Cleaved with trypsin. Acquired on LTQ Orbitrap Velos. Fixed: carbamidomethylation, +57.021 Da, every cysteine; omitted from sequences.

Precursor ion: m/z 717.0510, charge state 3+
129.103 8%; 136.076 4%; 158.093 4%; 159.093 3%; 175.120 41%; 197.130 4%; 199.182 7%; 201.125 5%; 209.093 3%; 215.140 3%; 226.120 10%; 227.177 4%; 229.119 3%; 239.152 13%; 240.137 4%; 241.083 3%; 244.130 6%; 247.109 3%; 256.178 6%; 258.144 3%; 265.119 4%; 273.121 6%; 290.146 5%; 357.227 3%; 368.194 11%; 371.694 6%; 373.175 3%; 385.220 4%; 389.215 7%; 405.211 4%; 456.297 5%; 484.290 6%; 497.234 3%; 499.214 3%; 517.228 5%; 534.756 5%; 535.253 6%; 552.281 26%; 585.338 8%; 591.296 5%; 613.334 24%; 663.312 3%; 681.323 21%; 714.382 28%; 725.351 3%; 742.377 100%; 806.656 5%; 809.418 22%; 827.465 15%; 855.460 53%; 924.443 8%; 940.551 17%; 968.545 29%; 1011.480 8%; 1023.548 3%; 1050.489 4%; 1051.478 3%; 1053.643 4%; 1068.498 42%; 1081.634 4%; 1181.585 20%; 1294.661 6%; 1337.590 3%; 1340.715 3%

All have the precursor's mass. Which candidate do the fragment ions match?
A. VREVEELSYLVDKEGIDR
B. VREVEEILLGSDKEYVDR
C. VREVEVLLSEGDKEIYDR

B, which is VREVEEILLGSDKEYVDR. Compare the matched b and y ions: 10 for A, 24 for B and 6 for C.

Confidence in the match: 0.99
Annotation: 742.377 (b6), 855.460 (b7), 1068.498 (y9), 175.120 (y1), 968.545 (b8), 714.382 (a6), 552.281 (y4), 613.334 (b5), 809.418 (y6), 681.323 (y5), 1181.585 (y10), 940.551 (a8), 827.465 (a7), 239.152 (b2-NH3), 368.194 (b3-NH3), 1011.480 (y8), 924.443 (y7), 585.338 (a5), 199.182 (internal IL-CO), 389.215 (y3), 535.253 (y4-NH3), 273.121 (y2-NH3), 484.290 (b4), 371.694 (b6++), 1294.661 (y11), 256.178 (b2), 244.130 (internal DK), 591.296 (y10++), 201.125 (internal EV-CO), 534.756 (y9++), 290.146 (y2), 456.297 (a4), 136.076 (Y immonium), 385.220 (b3), 405.211 (y6++), 1081.634 (b9), 227.177 (internal IL), 158.093 (y1-NH3), 1050.489 (y9-H2O), 240.137 (internal KE-H2O), 663.312 (y5-H2O), 1051.478 (y9-NH3), 1340.715 (b12), 258.144 (internal KE), 373.175 (internal DKE), 357.227 (a3), 497.234 (y8-H2O++), 229.119 (internal EV), 725.351 (b6-NH3)